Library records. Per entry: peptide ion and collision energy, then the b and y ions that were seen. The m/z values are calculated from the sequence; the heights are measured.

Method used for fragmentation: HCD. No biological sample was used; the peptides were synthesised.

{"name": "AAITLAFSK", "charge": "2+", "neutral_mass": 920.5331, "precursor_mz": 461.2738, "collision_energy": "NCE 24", "data": [[666.382, 100, "y6"], [779.466, 50, "y7"], [390.237, 34, "y7++"], [565.334, 32, "y5"], [143.081, 22, "b2"], [452.250, 21, "y4"], [256.166, 13, "b3"], [357.213, 8, "b4"], [850.503, 7, "y8"], [234.145, 5, "y2"], [470.297, 2, "b5"], [147.113, 1, "y1"], [425.755, 1, "y8++"], [541.334, 1, "b6"], [333.695, 1, "y6++"], [688.403, 1, "b7"]]}

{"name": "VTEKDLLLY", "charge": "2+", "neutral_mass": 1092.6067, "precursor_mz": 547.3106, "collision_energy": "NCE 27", "data": [[182.081, 100, "y1"], [799.456, 89, "b7"], [295.165, 63, "y2"], [912.540, 32, "b8"], [686.372, 25, "b6"], [201.123, 14, "b2"], [893.498, 12, "y7"], [994.546, 8, "y8"], [573.288, 7, "b5"], [400.232, 6, "b7++"], [458.261, 3, "b4"], [764.455, 3, "y6"], [456.774, 2, "b8++"], [343.690, 1, "b6++"], [497.776, 1, "y8++"], [408.249, 1, "y3"], [330.166, 1, "b3"], [521.333, 1, "y4"]]}

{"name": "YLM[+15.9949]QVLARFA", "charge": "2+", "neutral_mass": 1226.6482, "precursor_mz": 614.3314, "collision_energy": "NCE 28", "data": [[577.346, 100, "y5"], [476.258, 89, "y8++"], [804.473, 69, "y7"], [464.262, 54, "y4"], [951.508, 51, "y8"], [676.414, 47, "y6"], [424.190, 41, "b3"], [496.273, 34, "b8++"], [277.155, 32, "b2"], [393.224, 28, "y3"], [651.317, 21, "b5"], [532.800, 19, "y9++"], [552.249, 17, "b4"], [237.123, 12, "y2"], [569.807, 10, "b9++"], [991.539, 8, "b8"], [764.401, 7, "b6"], [835.438, 4, "b7"], [1064.592, 4, "y9"], [402.740, 1, "y7++"]]}

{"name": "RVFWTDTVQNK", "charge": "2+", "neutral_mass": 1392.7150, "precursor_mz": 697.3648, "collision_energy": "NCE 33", "data": [[805.399, 100, "b6"], [805.405, 100, "y7"], [1005.515, 69, "b8"], [906.447, 65, "b7"], [1133.574, 51, "b9"], [261.156, 48, "y2"], [589.325, 27, "b4"], [589.330, 27, "y5"], [147.113, 22, "y1"], [389.214, 16, "y3"], [1247.617, 15, "b10"], [690.372, 12, "b5"], [403.245, 8, "b3"], [256.177, 6, "b2"], [453.727, 5, "b7++"], [488.283, 4, "y4"], [704.357, 4, "y6"]]}